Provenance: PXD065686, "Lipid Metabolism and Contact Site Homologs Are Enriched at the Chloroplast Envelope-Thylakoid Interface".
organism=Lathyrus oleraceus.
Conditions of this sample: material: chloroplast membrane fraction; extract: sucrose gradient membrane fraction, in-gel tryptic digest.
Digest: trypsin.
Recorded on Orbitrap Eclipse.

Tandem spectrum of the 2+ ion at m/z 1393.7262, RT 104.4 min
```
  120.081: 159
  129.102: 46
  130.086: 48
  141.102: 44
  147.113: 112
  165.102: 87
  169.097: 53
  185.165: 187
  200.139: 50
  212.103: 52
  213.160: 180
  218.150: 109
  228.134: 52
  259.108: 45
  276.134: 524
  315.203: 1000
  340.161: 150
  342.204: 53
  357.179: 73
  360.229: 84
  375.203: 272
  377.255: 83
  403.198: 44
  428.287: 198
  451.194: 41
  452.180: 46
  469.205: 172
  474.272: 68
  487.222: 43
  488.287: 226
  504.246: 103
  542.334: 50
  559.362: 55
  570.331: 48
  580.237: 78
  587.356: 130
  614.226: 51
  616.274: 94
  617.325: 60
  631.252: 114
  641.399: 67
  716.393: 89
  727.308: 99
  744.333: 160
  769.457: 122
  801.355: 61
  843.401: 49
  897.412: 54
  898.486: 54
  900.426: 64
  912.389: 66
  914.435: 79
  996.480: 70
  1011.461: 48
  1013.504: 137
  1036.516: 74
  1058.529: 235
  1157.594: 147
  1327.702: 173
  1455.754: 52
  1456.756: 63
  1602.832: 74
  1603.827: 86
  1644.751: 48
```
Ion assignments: y3 = 315.203, int. FQ = 276.134, int. VFQ = 375.203, y10 = 1058.529, b4 = 488.287, y4 = 428.287, a2 = 185.165, b2 = 213.160, y13 = 1327.702, int. EPNQ = 469.205, int. PNQEFQ = 744.333, immonium F = 120.081, int. PNQ = 340.161, y11 = 1157.594, b5 = 587.356, y8 = 769.457, y1 = 147.113, y2 = 218.150, int. FQVE = 504.246, int. PNQEF = 616.274, b6 = 716.393, y15 M+1 = 1603.827, b3 = 360.229, y15 = 1602.832, int. QVE = 357.179, int. VFQV = 474.272, y6 = 641.399, y14 M+1 = 1456.756, a5 = 559.362, int. PA = 169.097, int. PN = 212.103, int. QV = 228.134, y14 = 1455.754, y2-H2O = 200.139, b5-NH3 = 570.331, y1-NH3 = 130.086, y1-H2O = 129.102, int. PA-CO = 141.102
Interpretation: LVFQVEPNQEFQGLVC(+57.02)EGANVIPAK (prob. 90%)
Molecular formula: C125H196N32O38S
Measured neutral mass: 2785.438 Da
Order not shown by the fragments: L1-V2, P7-E10, G13-L14, C16-E17, G18-A19, N20-V21